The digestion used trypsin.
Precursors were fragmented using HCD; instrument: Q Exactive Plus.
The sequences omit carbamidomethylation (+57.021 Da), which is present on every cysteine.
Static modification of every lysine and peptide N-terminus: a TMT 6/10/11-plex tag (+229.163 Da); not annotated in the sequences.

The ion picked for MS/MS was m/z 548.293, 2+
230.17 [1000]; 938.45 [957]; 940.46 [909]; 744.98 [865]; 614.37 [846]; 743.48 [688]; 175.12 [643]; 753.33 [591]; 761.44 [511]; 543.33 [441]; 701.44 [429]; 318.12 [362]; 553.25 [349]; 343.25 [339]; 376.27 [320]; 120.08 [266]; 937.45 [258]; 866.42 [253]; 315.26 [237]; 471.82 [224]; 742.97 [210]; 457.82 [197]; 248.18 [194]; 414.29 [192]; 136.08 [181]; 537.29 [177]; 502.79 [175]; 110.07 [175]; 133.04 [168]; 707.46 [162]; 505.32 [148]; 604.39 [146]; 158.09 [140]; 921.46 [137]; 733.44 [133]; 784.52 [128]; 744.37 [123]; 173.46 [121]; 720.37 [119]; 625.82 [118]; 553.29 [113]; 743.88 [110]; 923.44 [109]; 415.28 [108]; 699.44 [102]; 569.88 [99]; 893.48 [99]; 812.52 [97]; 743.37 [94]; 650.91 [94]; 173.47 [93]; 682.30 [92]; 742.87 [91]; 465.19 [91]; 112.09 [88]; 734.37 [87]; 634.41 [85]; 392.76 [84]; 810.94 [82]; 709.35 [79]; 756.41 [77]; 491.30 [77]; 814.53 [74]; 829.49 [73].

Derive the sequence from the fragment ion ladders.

The precursor, m/z 548.293 with charge state 2+, has neutral mass 1094.571 Da.

Reading the y ions from the C-terminus, with water plus a proton (19.018) as the start:
y1 175.12: +156.10 = R
y ion 553.25: +378.13 = an unread stretch
y ion 682.30: +129.05 = E
y ion 753.33: +71.03 = A
Beyond the last y ion, up to the whole peptide (MH+): 342.25 = L/I with the terminal +229.16

b series (read from the N-terminus; start 1.007, a proton):
b1 343.25: +342.24 = L/I with the terminal +229.16
b2 414.29: +71.04 = A
b3 543.33: +129.04 = E
b4 614.37: +71.04 = A
b5 761.44: +147.07 = F
b6 921.46: +160.02 = C(+57.02)
From the final b ion to the full peptide (MH+, water subtracted): 156.11 = R

Peptide match IAEAFCR; calc. mass 1094.575 Da. The ladders do not distinguish L from I.

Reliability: near certain
Identified fragments: R-NH3 immonium at 112.09 | F immonium at 120.08 | C(cam) immonium at 133.04 | y1-NH3 at 158.09 | y1 at 175.12 | intact tag at 230.17 | a1 at 315.26 | y2-NH3 at 318.12 | b1 at 343.25 | b2 at 414.29 | y3-NH3 at 465.19 | b3 at 543.33 | y4 at 553.25 | b4 at 614.37 | y5 at 682.30 | a5 at 733.44 | y6 at 753.33 | b5 at 761.44 | a6 at 893.48 | b6 at 921.46